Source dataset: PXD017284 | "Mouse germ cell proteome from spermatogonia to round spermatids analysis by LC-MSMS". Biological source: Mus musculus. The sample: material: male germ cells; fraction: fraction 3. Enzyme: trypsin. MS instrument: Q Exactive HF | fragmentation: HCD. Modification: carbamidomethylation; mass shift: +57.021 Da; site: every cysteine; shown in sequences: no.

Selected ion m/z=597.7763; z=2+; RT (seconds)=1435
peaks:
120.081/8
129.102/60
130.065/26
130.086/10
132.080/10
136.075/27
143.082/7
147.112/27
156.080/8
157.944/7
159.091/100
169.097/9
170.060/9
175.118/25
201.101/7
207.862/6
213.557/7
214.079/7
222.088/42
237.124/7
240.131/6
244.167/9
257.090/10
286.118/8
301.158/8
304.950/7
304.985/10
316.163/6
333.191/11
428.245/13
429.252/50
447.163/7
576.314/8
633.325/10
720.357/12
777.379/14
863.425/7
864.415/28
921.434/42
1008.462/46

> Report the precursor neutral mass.
Applying (m/z − 1.00728) × 2 yields 1193.538 Da.

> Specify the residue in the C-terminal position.
R, arginine.

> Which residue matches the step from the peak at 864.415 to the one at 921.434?
The residue mass of glycine (G) is 57.021, which matches the gap of 57.019.

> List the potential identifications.
WSGSGSGSGSLGR
Reliability: secure

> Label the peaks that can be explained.
175.118  y1
576.314  y6
633.325  y7
720.357  y8
777.379  y9
864.415  y10
921.434  y11
1008.462  y12
159.091  Imm-W

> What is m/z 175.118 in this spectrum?
You are looking at y1 at m/z 175.118, which corresponds to the last residue (R), charge 1+.

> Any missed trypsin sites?
Zero.